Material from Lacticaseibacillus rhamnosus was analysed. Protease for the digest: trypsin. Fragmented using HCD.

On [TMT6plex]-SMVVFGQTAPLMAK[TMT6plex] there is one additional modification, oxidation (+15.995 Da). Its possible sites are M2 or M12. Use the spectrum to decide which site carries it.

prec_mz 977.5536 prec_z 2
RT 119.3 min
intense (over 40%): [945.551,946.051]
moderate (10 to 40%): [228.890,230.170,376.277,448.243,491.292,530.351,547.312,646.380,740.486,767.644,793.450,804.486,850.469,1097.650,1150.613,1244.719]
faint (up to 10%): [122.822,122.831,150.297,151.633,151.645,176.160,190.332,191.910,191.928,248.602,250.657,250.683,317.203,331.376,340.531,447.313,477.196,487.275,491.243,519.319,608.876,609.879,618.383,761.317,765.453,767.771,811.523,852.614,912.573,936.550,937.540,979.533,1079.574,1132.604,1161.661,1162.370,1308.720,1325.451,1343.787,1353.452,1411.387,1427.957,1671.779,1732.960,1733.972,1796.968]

M12 is the site: [TMT6plex]-SMVVFGQTAPLM[Oxidation]AK[TMT6plex]. What is seen for b2 at 448.243, b3 at 547.312 and b4 at 646.380 fits M12 and does not fit M2.

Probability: 99%
Interpreted peaks:
| m/z | ion |
|---|---|
| 376.277 | y1 |
| 447.313 | y2 |
| 804.486 | y5 |
| 1161.661 | y9 |
| 1308.720 | y10 |
| 317.203 | b1 |
| 448.243 | b2 |
| 547.312 | b3 |
| 646.380 | b4 |
| 793.450 | b5 |
| 850.469 | b6 |
| 1079.574 | b8 |
| 1150.613 | b9 |
| 530.351 | y3-64 |
| 740.486 | y5-64 |
| 811.523 | y6-64 |
| 912.573 | y7-64 |
| 1097.650 | y9-64 |
| 1244.719 | y10-64 |
| 1343.787 | y11-64 |
| 1132.604 | b9-18 |
| 519.319 | a3 |
| 618.383 | a4 |
| 765.453 | a5 |
| 945.551 | p-64^2+ |
| 230.170 | cleaved tag |
| 946.051 | p-64^2+ isotope |